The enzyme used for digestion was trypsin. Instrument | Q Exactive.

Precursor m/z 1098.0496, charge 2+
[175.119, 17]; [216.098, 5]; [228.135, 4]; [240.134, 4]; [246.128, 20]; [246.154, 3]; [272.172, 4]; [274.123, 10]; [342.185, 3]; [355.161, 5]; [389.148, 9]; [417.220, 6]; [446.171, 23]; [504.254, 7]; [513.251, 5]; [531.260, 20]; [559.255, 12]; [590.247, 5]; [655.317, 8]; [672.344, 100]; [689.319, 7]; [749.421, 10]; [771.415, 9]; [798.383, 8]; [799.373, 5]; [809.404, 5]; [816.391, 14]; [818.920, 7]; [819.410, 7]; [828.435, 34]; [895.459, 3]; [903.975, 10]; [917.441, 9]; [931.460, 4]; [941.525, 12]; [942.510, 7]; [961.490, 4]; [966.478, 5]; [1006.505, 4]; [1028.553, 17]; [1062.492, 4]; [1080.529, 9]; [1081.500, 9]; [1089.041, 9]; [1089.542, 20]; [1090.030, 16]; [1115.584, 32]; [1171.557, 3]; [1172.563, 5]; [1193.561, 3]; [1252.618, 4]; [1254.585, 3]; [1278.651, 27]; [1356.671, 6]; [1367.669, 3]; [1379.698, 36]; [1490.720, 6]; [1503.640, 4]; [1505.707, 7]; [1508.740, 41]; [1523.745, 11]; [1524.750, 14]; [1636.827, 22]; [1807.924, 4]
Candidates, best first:
  C[Carbamidomethyl]LN[Deamidated]GLKETYSSLGVPASGNAR 0.99
Molecular formula: C92H151N27O33S; Cleavages seen: 17 of 20; Residues whose order the peaks leave open: C1-L2, P15-A16, G18-N19
Marked peaks:
[175.119, 17] y1; [216.098, 5] internal-ASG; [228.135, 4] ?; [240.134, 4] ?; [246.128, 20] a2; [246.154, 3] y2; [272.172, 4] ?; [274.123, 10] b2; [342.185, 3] ?; [355.161, 5] ?; [389.148, 9] b3; [417.220, 6] y4; [446.171, 23] b4; [504.254, 7] y5; [513.251, 5] ?; [531.260, 20] a5; [559.255, 12] b5; [590.247, 5] ?; [655.317, 8] y7-NH3; [672.344, 100] y7; [689.319, 7] ?; [749.421, 10] ?; [771.415, 9] y8; [798.383, 8] b7-H2O; [799.373, 5] b7-NH3; [809.404, 5] ?; [816.391, 14] b7; [818.920, 7] y16++; [819.410, 7] ?; [828.435, 34] y9; [895.459, 3] y18-NH3++; [903.975, 10] y18++; [917.441, 9] b8; [931.460, 4] ?; [941.525, 12] y10; [942.510, 7] ?; [961.490, 4] y19++; [966.478, 5] b19-H2O++; [1006.505, 4] ?; [1028.553, 17] y11; [1062.492, 4] b9-H2O; [1080.529, 9] ?; [1081.500, 9] ?; [1089.041, 9] p-H2O++; [1089.542, 20] p-NH3++; [1090.030, 16] ?; [1115.584, 32] y12; [1171.557, 3] ?; [1172.563, 5] ?; [1193.561, 3] ?; [1252.618, 4] ?; [1254.585, 3] b11; [1278.651, 27] y13; [1356.671, 6] ?; [1367.669, 3] b12; [1379.698, 36] y14; [1490.720, 6] y15-H2O; [1503.640, 4] ?; [1505.707, 7] ?; [1508.740, 41] y15; [1523.745, 11] b14; [1524.750, 14] b14 M+1; [1636.827, 22] y16; [1807.924, 4] ?